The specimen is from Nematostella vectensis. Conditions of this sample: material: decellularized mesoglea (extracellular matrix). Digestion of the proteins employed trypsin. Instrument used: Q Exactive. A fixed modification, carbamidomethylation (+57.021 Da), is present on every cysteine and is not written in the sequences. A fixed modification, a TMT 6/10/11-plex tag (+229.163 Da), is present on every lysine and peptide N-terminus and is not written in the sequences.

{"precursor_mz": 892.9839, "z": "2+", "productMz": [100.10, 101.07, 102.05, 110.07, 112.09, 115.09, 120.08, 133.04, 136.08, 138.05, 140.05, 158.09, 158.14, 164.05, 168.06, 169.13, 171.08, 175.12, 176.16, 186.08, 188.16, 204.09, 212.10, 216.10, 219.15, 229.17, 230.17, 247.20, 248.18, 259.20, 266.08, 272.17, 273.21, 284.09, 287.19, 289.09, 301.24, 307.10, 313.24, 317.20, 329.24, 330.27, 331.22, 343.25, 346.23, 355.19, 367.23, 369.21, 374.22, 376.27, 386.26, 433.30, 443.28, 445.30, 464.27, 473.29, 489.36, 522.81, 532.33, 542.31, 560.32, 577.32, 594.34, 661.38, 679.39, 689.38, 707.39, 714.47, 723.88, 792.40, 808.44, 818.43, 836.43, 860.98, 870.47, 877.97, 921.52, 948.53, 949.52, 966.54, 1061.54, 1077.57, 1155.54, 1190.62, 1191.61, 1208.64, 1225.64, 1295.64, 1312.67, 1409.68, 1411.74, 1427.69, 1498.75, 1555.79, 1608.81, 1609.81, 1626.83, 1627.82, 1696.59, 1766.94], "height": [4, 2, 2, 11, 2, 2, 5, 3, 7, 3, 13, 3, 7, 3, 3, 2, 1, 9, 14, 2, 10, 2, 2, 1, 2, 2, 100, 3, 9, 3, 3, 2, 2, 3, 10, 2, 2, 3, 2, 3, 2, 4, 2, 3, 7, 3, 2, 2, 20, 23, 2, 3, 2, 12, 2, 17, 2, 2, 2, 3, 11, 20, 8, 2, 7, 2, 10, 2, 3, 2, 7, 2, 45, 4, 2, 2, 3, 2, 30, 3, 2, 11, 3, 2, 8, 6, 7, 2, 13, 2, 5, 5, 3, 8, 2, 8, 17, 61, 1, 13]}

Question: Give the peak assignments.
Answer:
101.07  immonium Q
102.05  immonium E
120.08  immonium F
230.17  cleaved tag
259.20  a1
287.19  b1
346.23  a2
374.22  b2
376.27  y1
445.30  a3
473.29  b3
532.33  a4
542.31  b4-H2O
560.32  b4
577.32  y2-NH3
594.34  y2
679.39  a5
689.38  b5-H2O
707.39  b5
808.44  a6
818.43  b6-H2O
836.43  b6
921.52  a7
949.52  b7
1061.54  y6-NH3
1077.57  b8
1191.61  b9
1225.64  y7
1295.64  y8-NH3
1312.67  y8
1409.68  b10
1411.74  y9

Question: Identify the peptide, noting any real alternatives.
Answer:
1) GSVSFELQNW(diox)K, probability 0.90